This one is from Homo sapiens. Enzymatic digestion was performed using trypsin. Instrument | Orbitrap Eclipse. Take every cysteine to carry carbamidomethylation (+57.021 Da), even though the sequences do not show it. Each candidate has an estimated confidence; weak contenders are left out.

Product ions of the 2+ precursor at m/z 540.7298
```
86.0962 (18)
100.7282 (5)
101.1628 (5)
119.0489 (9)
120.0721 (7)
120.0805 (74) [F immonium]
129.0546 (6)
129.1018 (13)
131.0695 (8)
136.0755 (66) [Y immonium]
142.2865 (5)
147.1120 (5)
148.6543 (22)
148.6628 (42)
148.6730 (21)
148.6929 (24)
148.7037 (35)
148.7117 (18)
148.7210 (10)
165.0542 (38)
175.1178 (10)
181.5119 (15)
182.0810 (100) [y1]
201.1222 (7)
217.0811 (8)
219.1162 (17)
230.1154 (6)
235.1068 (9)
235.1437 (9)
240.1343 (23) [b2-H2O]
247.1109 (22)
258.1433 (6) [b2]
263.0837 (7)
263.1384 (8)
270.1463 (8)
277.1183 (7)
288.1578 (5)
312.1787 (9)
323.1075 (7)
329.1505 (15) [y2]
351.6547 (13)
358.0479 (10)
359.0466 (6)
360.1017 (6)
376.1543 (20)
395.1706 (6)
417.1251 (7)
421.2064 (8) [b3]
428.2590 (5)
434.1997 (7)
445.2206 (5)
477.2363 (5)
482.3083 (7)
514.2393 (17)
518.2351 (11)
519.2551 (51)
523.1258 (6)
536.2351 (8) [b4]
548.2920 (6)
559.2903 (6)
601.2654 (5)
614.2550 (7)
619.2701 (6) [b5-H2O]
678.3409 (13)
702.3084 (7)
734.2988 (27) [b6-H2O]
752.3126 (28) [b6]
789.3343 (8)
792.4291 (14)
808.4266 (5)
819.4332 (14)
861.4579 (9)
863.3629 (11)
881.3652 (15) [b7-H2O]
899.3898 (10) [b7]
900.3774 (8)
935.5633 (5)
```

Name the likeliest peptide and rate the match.
EKYDTDFY, 95%

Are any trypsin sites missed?
After K2; 1 in total.

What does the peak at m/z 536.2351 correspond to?
The ion b4 accounts for m/z 536.2351: the first 4 residues (EKYD), charge 1+.